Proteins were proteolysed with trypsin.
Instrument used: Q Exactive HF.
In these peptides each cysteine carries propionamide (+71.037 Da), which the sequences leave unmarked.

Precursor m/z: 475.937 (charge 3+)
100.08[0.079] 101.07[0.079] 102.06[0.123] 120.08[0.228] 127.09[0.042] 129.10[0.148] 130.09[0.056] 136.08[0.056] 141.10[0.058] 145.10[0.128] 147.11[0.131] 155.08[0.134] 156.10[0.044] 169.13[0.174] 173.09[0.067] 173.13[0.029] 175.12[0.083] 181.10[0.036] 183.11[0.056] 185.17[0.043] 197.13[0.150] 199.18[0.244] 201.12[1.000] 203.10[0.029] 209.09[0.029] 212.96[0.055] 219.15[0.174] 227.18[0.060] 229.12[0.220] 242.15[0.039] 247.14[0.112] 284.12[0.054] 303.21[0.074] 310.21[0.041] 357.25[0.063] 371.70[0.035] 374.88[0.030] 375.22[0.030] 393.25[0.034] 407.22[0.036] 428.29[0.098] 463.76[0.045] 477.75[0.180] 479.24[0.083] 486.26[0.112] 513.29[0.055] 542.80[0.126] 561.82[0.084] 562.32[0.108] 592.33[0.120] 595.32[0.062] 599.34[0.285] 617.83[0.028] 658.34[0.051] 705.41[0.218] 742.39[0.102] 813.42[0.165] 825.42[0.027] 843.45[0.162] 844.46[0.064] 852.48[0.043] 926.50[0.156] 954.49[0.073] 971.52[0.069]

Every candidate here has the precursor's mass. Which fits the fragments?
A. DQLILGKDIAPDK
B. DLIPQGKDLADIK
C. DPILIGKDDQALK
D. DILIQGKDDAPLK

D, namely DILIQGKDDAPLK. Match counts for b and y ions: 3 for A, 5 for B, 2 for C and 10 for D.

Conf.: secure
Peak labels: 201.12 [a2]; 599.34 [y11 2+]; 229.12 [b2]; 477.75 [y9-NH3 2+]; 843.45 [y8]; 129.10 [y1-H2O]; 147.11 [y1]; 542.80 [y10 2+]; 486.26 [y9 2+]; 428.29 [y4]; 101.07 [immonium Q]; 954.49 [y9-NH3]; 971.52 [y9]; 357.25 [y3]; 130.09 [y1-NH3]; 284.12 [internal DAP]; 658.34 [y6]
Likely also present: VFLISASSK (2+), giving 247.14 [b2]; 479.24 [y5]; 592.33 [y6]; 705.41 [y7]; 852.48 [y8]